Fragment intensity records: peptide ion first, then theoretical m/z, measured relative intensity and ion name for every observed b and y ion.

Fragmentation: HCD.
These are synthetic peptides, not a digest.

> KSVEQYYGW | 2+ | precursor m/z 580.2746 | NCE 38
205.097 100 y1
216.134 4 b2
262.119 89 y2
315.203 10 b3
425.182 3 y3
444.245 8 b4
572.304 19 b5
735.367 27 b6
898.430 3 b7
955.452 3 b8

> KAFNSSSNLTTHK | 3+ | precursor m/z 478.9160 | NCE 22
147.113 13 y1
200.139 6 b2
243.637 9 y4^2
284.172 7 y2
300.179 12 y5^2
318.161 6 b6^2
357.201 12 y6^2
385.219 19 y3
400.717 19 y7^2
418.698 5 b8^2
444.233 12 y8^2
475.241 24 b9^2
486.267 100 y4
487.749 8 y9^2
544.770 8 y10^2
548.283 16 b5
599.351 30 y5
618.304 31 y11^2
635.315 16 b6
644.818 10 b12^2
653.823 66 y12^2
713.394 21 y6
722.347 15 b7
800.426 22 y7
836.390 41 b8
949.474 6 b9

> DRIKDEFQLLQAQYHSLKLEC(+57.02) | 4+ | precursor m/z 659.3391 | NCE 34
179.048 100 y1
272.135 5 b2
308.091 18 y2
314.674 4 b5^2
379.196 5 b6^2
385.219 6 b3
421.175 4 y3
443.726 7 y7^2
452.730 6 b7^2
497.254 1 y12^3
513.314 5 b4
516.759 9 b8^2
525.258 2 y8^2
549.270 6 y4
573.301 12 b9^2
589.287 1 y9^2
624.806 7 y10^2
628.341 8 b5
629.843 4 b10^2
658.334 1 b16^3
662.354 3 y5
688.835 7 y11^2
693.872 3 b11^2
729.391 4 b12^2
745.377 17 y12^2
749.386 7 y6
757.384 7 b6
793.420 3 b13^2
801.919 6 y13^2
840.441 1 y20^3
865.948 1 y14^2
874.952 1 b14^2
886.445 6 y7
904.452 3 b7
939.483 1 y15^2
1032.511 3 b8
1049.508 2 y8
1145.595 1 b9
1177.567 1 y9
1248.604 1 y10

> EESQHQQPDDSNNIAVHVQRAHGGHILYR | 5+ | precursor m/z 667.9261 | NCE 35
175.119 35 y1
259.092 11 b2
338.182 7 y2
351.208 3 y5^2
408.230 7 y7^2
451.266 11 y3
476.759 9 y8^2
512.278 2 y9^2
515.283 43 y13^3
548.306 18 y14^3
564.350 11 y4
571.985 33 y15^3
590.328 6 y10^2
609.680 12 y16^3
647.694 4 y17^3
654.358 29 y11^2
685.708 8 y18^3
703.892 57 y12^2
714.719 7 y19^3
739.301 13 b6
753.061 8 y20^3
772.421 89 y13^2
791.404 9 y21^3
815.452 13 y7
821.956 47 y14^2
823.755 15 y22^3
857.474 100 y15^2
867.359 7 b7
914.016 19 y16^2
952.511 8 y8
964.412 9 b8
971.038 13 y17^2
1023.548 6 y9
1028.059 5 y18^2
1071.575 5 y19^2
1129.089 5 y20^2
1186.602 5 y21^2

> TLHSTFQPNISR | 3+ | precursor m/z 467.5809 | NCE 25
175.119 2 y1
188.121 1 y3^2
215.139 1 b2
262.151 9 y2
270.642 1 b5^2
293.669 40 y5^2
344.177 4 b6^2
352.198 4 b3
357.698 1 y6^2
375.235 11 y3
408.206 9 b7^2
439.230 2 b4
456.732 1 b8^2
489.278 12 y4
513.754 1 b9^2
540.278 7 b5
570.296 2 b10^2
586.331 100 y5
687.346 16 b6
714.389 2 y6
815.405 12 b7
1026.500 1 b9

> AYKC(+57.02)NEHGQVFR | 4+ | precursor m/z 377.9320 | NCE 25
161.597 1 y2^2
175.119 7 y1
211.132 1 y3^2
235.108 3 b2
262.120 1 b4^2
301.797 1 b7^3
303.672 1 y5^2
320.805 1 b8^3
322.187 26 y2
363.203 1 b3
372.201 8 y6^2
382.842 1 y9^3
421.256 13 y3
425.540 52 y10^3
436.722 2 y7^2
445.536 1 b11^3
452.193 3 b7^2
479.895 100 y11^3
480.703 3 b8^2
493.744 6 y8^2
523.233 1 b4
544.733 7 b9^2
549.314 4 y4
573.759 62 y9^2
594.267 1 b10^2
606.336 21 y5
637.807 15 y10^2
743.395 4 y6
766.319 1 b6
872.437 1 y7
960.399 1 b8
986.480 1 y8
1146.511 1 y9

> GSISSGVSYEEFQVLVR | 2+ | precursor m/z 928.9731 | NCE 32
175.119 19 y1
258.145 8 b3
345.177 8 b4
387.271 11 y3
432.209 8 b5
614.398 8 y5
761.467 15 y6
890.509 21 y7
1019.552 29 y8
1182.615 62 y9
1269.647 100 y10
1368.716 20 y11
1425.737 35 y12
1512.769 28 y13
1599.801 17 y14

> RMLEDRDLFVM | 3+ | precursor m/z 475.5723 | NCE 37
150.058 54 y1
201.120 5 b3^2
249.127 11 y2
458.719 100 b7^2
515.261 42 b8^2
530.276 8 b4
588.795 48 b9^2
645.302 11 b5

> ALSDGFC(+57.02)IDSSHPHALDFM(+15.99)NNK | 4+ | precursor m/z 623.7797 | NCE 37
131.081 11 y2^2
147.113 54 y1
185.128 100 b2
261.156 29 y2
272.160 17 b3
375.199 16 y3
522.234 15 y4
601.785 25 y10^2
669.302 35 y5
670.314 17 y11^2
757.346 27 y13^2
784.329 16 y6
814.860 44 y14^2
871.402 24 y15^2
897.413 18 y7
951.417 28 y16^2
968.451 16 y8
1105.510 14 y9
1202.562 49 y10